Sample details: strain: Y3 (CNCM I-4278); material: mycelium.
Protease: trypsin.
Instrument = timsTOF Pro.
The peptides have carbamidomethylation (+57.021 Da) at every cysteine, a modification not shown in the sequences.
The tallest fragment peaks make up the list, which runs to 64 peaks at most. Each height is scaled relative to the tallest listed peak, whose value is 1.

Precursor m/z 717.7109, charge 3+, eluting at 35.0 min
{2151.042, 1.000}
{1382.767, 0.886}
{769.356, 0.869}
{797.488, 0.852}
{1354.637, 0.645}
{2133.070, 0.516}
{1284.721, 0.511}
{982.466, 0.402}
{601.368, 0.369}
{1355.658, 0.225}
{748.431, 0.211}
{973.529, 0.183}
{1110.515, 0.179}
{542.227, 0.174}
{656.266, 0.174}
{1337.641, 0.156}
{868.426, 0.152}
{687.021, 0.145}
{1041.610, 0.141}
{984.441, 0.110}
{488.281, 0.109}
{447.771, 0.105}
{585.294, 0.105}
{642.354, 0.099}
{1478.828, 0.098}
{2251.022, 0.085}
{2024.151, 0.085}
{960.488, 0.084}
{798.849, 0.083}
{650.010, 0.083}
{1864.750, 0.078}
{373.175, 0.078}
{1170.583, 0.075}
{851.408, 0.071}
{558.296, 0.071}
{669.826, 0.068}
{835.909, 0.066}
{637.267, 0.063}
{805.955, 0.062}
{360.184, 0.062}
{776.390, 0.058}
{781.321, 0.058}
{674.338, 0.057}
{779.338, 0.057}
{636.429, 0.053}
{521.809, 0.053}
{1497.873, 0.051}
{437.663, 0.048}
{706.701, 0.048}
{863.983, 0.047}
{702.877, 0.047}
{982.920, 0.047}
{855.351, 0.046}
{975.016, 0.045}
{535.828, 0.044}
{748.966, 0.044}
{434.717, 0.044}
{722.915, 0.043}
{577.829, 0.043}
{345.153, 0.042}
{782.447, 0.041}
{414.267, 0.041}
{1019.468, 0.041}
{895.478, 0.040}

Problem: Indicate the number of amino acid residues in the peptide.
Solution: The peptide has 21 residues.

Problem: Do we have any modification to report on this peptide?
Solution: No reportable modification.

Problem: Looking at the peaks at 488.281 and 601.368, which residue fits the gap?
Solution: They sit 113.087 apart, and that matches leucine or isoleucine (L/I) (residue mass 113.084).

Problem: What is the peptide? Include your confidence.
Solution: KPYVLPVPFQNVLNGGSHAGG, 99%

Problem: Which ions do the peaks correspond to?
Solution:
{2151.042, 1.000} ?
{1382.767, 0.886} b12
{769.356, 0.869} y9
{797.488, 0.852} b7
{1354.637, 0.645} y14
{2133.070, 0.516} ?
{1284.721, 0.511} ?
{982.466, 0.402} y11
{601.368, 0.369} b5
{1355.658, 0.225} ?
{748.431, 0.211} b13(2+)
{973.529, 0.183} ?
{1110.515, 0.179} y12
{542.227, 0.174} y7
{656.266, 0.174} y8
{1337.641, 0.156} y14-17
{868.426, 0.152} y10
{687.021, 0.145} ?
{1041.610, 0.141} b9
{984.441, 0.110} ?
{488.281, 0.109} b4
{447.771, 0.105} b8(2+)
{585.294, 0.105} ?
{642.354, 0.099} b11(2+)
{1478.828, 0.098} b13-17
{2251.022, 0.085} ?
{2024.151, 0.085} ?
{960.488, 0.084} ?
{798.849, 0.083} ?
{650.010, 0.083} ?
{1864.750, 0.078} ?
{373.175, 0.078} ?
{1170.583, 0.075} ?
{851.408, 0.071} y10-17
{558.296, 0.071} ?
{669.826, 0.068} ?
{835.909, 0.066} ?
{637.267, 0.063} ?
{805.955, 0.062} ?
{360.184, 0.062} ?
{776.390, 0.058} ?
{781.321, 0.058} ?
{674.338, 0.057} ?
{779.338, 0.057} ?
{636.429, 0.053} ?
{521.809, 0.053} ?
{1497.873, 0.051} ?
{437.663, 0.048} ?
{706.701, 0.048} ?
{863.983, 0.047} ?
{702.877, 0.047} ?
{982.920, 0.047} ?
{855.351, 0.046} ?
{975.016, 0.045} ?
{535.828, 0.044} ?
{748.966, 0.044} ?
{434.717, 0.044} y10(2+)
{722.915, 0.043} ?
{577.829, 0.043} ?
{345.153, 0.042} ?
{782.447, 0.041} ?
{414.267, 0.041} ?
{1019.468, 0.041} ?
{895.478, 0.040} ?

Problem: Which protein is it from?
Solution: Enolase (PDIGIT_LOCUS14994, A0A9W4XRQ3), residues 142 to 162.

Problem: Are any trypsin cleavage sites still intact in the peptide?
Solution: None.

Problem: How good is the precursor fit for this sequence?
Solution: -7.6 ppm, based on a calculated m/z of 717.7164.

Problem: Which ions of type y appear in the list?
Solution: y7, y8, y9, y10, y11, y12 and y14.